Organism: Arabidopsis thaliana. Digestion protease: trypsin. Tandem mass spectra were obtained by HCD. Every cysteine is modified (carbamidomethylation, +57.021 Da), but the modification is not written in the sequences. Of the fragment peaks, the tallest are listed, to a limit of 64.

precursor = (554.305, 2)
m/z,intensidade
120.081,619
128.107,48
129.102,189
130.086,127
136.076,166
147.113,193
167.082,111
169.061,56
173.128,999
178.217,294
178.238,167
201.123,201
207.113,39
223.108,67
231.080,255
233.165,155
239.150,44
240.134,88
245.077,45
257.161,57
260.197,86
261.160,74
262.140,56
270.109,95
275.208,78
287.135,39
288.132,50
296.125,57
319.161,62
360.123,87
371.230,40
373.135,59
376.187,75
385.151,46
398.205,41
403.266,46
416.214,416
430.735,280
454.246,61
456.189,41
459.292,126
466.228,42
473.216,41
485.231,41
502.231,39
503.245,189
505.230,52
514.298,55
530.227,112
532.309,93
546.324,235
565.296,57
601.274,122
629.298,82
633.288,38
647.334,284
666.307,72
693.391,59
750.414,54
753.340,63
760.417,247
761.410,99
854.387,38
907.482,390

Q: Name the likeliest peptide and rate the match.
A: SIFLDEQKK (confidence 0.99)

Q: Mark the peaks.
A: 120.08 -> F immonium, 129.10 -> y1-H2O, 130.09 -> y1-NH3, 147.11 -> y1, 173.13 -> a2, 201.12 -> b2, 233.17 -> internal IF-CO, 245.08 -> internal DE, 257.16 -> internal QK, 261.16 -> internal IF, 275.21 -> y2, 373.14 -> internal DEQ, 376.19 -> internal FLD, 403.27 -> y3, 454.25 -> y7²⁺, 505.23 -> internal FLDE, 514.30 -> y4-H2O, 532.31 -> y4, 647.33 -> y5, 760.42 -> y6, 907.48 -> y7

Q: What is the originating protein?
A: Subtilisin-like protease SBT4.1 (SBT4.1, F4IG09), residues 448 to 456; number of other genes with the same peptide: 4.